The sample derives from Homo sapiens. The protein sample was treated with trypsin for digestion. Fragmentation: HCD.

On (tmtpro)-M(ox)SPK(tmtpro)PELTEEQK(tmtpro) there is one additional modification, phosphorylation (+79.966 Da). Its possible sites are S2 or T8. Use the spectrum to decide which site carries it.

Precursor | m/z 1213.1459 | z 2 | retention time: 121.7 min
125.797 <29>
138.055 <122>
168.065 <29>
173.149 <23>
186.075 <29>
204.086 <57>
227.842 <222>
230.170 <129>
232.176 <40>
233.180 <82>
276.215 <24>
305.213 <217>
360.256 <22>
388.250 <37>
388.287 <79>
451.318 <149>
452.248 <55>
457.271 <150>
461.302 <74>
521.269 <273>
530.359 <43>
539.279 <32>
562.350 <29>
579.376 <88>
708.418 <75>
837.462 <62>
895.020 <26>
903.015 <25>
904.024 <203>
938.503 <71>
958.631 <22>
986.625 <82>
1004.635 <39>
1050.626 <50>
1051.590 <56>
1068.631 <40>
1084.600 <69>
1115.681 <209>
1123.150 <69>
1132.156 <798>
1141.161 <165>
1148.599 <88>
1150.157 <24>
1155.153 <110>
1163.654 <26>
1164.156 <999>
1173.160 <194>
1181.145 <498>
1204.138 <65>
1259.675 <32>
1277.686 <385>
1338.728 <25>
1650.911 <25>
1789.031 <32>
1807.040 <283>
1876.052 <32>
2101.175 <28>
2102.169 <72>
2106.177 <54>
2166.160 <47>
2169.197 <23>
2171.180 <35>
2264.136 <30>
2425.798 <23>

There is a fit between y10^2 at 904.024, b4 at 1148.599 and y10 at 1807.040 and S2, and none between y10^2 at 904.024, b4 at 1148.599 and y10 at 1807.040 and T8. Position of the modification: S2. Written out: (tmtpro)-M(ox)S(ph)PK(tmtpro)PELTEEQK(tmtpro).

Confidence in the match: 99%
Annotated peaks: p-H3PO4^2 = 1164.156, p-CH4SO^2 = 1181.145, y8 = 1277.686, y10 = 1807.040, b2-H3PO4 = 521.269, intact tag = 305.213, y10^2 = 904.024, y1 = 451.318, y2 = 579.376, b4 = 1148.599, y3 = 708.418, y5 = 938.503, b4-CH4SO = 1084.600, p-H2O^2 = 1204.138, y4 = 837.462, y6 = 1051.590, b1 = 452.248, b4-H3PO4 = 1050.626, internal PK(tmtpro) = 530.359, y10-H2O = 1789.031, y8-H2O = 1259.675, y11-H3PO4 = 1876.052, y2-NH3 = 562.350, y10-H2O^2 = 895.020